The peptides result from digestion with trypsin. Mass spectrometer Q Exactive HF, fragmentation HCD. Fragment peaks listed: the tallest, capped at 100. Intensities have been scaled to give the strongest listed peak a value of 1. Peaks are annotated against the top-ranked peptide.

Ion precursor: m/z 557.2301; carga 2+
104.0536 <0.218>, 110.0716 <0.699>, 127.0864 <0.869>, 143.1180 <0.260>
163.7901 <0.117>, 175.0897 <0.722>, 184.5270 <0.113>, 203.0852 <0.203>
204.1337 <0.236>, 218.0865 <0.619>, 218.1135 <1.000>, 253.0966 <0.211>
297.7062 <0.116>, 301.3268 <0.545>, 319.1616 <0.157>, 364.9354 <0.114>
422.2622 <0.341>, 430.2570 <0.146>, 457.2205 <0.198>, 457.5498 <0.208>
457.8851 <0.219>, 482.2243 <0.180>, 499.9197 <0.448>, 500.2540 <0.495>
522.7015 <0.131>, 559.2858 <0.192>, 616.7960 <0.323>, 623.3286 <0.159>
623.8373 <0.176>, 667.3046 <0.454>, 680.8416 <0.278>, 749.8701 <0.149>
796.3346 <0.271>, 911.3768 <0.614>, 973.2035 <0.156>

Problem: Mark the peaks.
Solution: y2 +GK 204.1337, y3 +D 319.1616, y4 +Y 482.2243, y6 +GQ 667.3046, y8 +DE 911.3768, b2 +AM 203.0852, a2 175.0897, imm. M 104.0536

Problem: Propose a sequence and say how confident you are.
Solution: AMDEGQYDGK
Chance of being right: 99%